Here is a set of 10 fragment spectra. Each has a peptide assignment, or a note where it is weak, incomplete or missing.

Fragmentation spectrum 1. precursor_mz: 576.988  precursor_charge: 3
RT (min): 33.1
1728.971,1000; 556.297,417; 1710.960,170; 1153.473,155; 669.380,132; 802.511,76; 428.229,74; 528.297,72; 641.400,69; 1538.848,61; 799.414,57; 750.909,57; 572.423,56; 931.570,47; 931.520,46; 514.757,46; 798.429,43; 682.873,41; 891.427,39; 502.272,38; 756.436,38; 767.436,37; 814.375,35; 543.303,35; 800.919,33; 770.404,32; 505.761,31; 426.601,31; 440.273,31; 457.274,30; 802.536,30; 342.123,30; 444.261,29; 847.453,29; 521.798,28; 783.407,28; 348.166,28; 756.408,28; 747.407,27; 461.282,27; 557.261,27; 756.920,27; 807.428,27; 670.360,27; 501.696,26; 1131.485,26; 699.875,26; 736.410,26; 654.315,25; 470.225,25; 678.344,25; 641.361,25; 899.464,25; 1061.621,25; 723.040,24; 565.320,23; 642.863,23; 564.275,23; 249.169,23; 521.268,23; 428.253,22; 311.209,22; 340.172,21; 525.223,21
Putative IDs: {"RAEAQLEETEKLLAK": 0.90}
Peak labels: 428.23 = b4+; 457.27 = y8-H2O++; 505.76 = b9-H2O++; 514.76 = b9++; 521.80 = y9-H2O++; 528.30 = a5+; 556.30 = b5+; 572.42 = y5+; 642.86 = y11-NH3++; 669.38 = b6+; 699.88 = b12++; 747.41 = b13-H2O++; 756.41 = b13++; 783.41 = b14-NH3++; 798.43 = b7+; 802.51 = y7+; 931.57 = y8+; 1728.97 = precursor+

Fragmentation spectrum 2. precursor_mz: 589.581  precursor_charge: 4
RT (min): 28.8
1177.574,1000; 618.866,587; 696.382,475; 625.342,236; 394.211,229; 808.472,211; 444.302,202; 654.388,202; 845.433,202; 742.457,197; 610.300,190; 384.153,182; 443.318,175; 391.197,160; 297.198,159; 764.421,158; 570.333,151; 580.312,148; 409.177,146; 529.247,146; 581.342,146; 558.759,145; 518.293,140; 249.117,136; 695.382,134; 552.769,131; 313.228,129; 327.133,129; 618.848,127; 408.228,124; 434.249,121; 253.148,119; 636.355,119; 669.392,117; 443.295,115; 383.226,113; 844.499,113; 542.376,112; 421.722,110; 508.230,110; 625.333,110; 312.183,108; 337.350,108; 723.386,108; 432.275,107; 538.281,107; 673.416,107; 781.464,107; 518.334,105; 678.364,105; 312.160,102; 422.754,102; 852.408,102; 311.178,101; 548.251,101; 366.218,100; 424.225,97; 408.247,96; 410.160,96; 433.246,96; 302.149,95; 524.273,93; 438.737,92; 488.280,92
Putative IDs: {"LAKGPGGDIPAAAPPAQTAEVPAKK": 0.90}
Peak labels: 313.23 = b3+; 443.30 = y4+; 542.38 = y5+; 570.33 = y11++; 581.34 = b7+; 618.85 = y12++; 654.39 = y6-NH3+; 678.36 = b8-H2O+; 696.38 = b8+; 742.46 = y7+

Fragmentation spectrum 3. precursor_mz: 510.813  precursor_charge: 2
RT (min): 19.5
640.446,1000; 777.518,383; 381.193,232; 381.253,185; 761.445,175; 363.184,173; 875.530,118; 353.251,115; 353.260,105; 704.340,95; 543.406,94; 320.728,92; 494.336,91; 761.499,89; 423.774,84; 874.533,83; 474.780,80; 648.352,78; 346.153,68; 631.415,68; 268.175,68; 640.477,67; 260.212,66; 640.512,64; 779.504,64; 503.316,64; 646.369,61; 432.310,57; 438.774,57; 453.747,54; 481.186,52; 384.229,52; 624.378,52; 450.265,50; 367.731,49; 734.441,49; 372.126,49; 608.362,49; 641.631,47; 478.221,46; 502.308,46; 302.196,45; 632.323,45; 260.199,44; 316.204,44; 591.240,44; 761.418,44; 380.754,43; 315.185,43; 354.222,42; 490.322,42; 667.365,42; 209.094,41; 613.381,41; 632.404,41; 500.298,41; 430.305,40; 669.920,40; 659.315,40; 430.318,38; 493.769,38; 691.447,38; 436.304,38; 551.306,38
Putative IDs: {"DKHPIGILK": 0.90}
Peak labels: 260.20 = y2+; 320.73 = y6++; 363.18 = b3-H2O+; 381.19 = b3+; 381.25 = PIGI internal; 430.31 = y4+; 494.34 = PIGIL internal; 502.31 = precursor-NH3++; 640.45 = y6+; 648.35 = b6+; 761.45 = b7+; 777.52 = y7+; 874.53 = b8+

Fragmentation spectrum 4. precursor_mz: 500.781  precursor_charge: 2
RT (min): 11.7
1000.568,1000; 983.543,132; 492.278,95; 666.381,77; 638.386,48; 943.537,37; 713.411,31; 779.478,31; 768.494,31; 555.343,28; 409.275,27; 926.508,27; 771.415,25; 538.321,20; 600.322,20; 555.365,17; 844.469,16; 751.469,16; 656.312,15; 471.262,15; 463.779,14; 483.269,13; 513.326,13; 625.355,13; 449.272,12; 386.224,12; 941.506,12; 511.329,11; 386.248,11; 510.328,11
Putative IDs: {"RLREQIEG": 0.90}
Peak labels: 409.28 = b3-NH3+; 555.34 = b4+; 666.38 = b5-NH3+; 844.47 = y7+

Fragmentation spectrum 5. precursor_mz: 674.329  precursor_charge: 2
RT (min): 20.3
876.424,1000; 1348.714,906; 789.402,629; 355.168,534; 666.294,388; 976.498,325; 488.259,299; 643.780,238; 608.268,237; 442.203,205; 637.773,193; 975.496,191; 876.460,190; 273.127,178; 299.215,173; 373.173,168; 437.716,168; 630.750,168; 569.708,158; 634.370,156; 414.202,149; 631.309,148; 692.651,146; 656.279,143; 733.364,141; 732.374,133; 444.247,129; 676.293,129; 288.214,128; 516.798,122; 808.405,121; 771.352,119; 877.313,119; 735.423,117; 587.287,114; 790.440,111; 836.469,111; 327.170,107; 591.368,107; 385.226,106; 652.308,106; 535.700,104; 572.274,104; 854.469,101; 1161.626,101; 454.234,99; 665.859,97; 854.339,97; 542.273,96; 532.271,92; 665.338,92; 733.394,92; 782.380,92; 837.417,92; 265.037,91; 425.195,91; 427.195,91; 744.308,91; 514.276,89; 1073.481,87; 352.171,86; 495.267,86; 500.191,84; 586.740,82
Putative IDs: {"GESVVSGGADSNLR": 0.60}
Peak labels: 373.17 = b4+; 385.23 = y3-NH3+; 454.23 = b5-H2O+; 587.29 = y5-NH3+; 732.37 = y7+; 876.42 = y9+; 975.50 = y10+

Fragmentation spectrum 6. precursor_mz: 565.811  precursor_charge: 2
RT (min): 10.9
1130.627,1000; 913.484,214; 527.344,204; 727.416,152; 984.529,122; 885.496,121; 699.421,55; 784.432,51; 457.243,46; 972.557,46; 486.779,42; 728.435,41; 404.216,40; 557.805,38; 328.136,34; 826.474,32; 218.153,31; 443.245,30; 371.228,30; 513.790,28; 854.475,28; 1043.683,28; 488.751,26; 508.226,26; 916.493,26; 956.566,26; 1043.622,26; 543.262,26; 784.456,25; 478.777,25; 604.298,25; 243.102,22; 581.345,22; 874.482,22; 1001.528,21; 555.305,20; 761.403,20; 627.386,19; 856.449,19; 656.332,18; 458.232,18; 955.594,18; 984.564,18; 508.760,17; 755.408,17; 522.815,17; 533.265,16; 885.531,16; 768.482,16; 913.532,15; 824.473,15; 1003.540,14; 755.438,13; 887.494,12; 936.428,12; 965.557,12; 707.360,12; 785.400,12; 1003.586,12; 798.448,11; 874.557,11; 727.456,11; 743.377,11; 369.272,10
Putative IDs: {"SAVIRAEGEAK": 0.99}
Peak labels: 218.15 = y2+; 371.23 = b4+; 404.22 = y4+; 457.24 = b9++; 486.78 = y9++; 513.79 = y10-NH3++; 527.34 = b5+; 533.27 = y5+; 581.35 = b6-NH3+; 604.30 = y6+; 699.42 = a7+; 727.42 = b7+; 743.38 = y7-NH3+; 784.43 = b8+; 856.45 = y8-NH3+; 913.48 = b9+; 972.56 = y9+; 984.53 = b10+; 1130.63 = precursor+

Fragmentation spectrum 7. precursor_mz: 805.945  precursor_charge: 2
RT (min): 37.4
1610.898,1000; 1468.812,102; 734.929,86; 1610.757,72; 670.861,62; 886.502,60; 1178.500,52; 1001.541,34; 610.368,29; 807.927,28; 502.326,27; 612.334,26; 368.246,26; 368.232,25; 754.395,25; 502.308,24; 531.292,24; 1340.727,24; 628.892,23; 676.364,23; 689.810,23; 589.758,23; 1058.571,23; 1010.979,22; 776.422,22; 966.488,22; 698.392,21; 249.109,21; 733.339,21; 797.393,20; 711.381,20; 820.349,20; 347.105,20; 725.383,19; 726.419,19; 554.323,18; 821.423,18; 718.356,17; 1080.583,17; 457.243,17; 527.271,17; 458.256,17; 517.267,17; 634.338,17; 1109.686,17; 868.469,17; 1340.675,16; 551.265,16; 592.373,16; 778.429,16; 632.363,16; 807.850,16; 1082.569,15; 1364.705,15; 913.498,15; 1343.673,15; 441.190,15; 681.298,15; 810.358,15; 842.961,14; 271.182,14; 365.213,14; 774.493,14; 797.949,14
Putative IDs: {"AAKPEIDAAIEQLNK": 0.90}
Peak labels: 271.18 = b3+; 368.23 = b4+; 502.31 = y4+; 610.37 = b6+; 670.86 = y12++; 725.38 = b7+; 726.42 = y6-H2O+; 778.43 = b8-H2O+; 886.50 = y8+; 1001.54 = y9+; 1340.73 = y12+; 1468.81 = y13+

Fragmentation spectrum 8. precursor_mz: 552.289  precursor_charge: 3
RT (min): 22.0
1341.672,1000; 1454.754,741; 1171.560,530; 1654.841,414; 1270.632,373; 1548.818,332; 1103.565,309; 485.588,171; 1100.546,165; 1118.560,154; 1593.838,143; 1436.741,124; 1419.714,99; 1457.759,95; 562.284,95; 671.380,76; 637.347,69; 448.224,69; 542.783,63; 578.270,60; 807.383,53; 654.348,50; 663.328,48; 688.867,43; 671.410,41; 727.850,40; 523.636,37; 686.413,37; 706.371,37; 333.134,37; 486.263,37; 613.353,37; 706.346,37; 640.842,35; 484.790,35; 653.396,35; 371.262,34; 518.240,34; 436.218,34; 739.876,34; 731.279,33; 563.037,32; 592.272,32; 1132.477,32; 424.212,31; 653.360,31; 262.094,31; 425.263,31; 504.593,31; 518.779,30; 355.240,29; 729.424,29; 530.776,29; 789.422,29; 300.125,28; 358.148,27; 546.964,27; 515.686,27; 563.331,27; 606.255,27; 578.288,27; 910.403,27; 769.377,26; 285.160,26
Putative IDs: {"SLLAVAHREDATESR": 0.30, "NTPGIC(cam)RRDINNPK": 0.05}
The fragments do not clearly separate these candidates.
Peak labels, assuming the first: 1171.56 = y10+; 1270.63 = y11+; 1341.67 = y12+; 1436.74 = y13-H2O+; 1454.75 = y13+; 1654.84 = precursor+

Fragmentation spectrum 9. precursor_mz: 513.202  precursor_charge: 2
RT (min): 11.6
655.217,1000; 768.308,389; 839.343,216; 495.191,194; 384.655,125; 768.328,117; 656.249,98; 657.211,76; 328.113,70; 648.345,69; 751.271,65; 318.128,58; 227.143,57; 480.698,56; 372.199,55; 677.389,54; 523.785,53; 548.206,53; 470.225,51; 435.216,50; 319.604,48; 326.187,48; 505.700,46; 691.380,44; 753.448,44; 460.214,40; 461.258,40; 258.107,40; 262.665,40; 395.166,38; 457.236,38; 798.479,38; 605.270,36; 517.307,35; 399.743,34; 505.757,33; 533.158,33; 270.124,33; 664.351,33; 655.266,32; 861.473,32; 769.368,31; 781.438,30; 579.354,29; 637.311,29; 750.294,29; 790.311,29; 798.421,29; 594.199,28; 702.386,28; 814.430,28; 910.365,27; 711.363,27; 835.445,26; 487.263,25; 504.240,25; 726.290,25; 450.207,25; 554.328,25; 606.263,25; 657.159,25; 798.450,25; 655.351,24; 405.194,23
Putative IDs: {"DAALC(cam)C(cam)C(cam)R": 0.98}
Peak labels: 258.11 = b3+; 318.13 = y2-NH3+; 319.60 = y4-NH3++; 328.11 = y4++; 384.66 = y5++; 495.19 = y3+; 655.22 = y4+; 751.27 = y5-NH3+; 768.31 = y5+; 839.34 = y6+; 910.37 = y7+

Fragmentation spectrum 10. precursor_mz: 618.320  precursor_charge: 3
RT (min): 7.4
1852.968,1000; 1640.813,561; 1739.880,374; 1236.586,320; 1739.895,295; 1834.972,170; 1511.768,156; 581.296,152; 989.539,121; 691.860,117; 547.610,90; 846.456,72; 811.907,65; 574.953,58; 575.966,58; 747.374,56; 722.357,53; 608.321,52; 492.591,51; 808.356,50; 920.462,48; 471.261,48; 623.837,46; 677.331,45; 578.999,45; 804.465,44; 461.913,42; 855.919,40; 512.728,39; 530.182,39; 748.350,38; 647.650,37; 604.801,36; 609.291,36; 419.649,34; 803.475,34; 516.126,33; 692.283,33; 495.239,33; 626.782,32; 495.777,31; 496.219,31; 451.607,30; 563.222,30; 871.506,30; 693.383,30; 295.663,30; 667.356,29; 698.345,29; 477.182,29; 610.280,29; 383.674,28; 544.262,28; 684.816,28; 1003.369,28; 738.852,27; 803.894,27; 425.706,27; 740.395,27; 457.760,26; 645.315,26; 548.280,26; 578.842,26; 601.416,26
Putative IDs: {"IVEEHNAAGESDKKPTK": 0.99}
Peak labels: 457.76 = y8-H2O++; 547.61 = y15+++; 601.42 = y5+; 626.78 = b12++; 691.86 = y13++; 722.36 = b6+; 747.37 = y14-H2O++; 803.48 = y7+; 811.91 = y15-H2O++; 989.54 = y9+; 1511.77 = y14+; 1640.81 = y15+; 1739.88 = y16+; 1852.97 = precursor+

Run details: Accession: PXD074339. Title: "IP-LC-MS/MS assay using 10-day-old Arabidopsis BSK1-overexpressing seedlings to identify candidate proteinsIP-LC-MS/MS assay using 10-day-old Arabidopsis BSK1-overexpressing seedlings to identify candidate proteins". The sample comes from Arabidopsis thaliana. Sample conditions: material: seedlings; time: 10 days; extract: anti-GFP immunoprecipitation. Proteins were digested with trypsin. Instrument: timsTOF Pro; fragmentation: CID.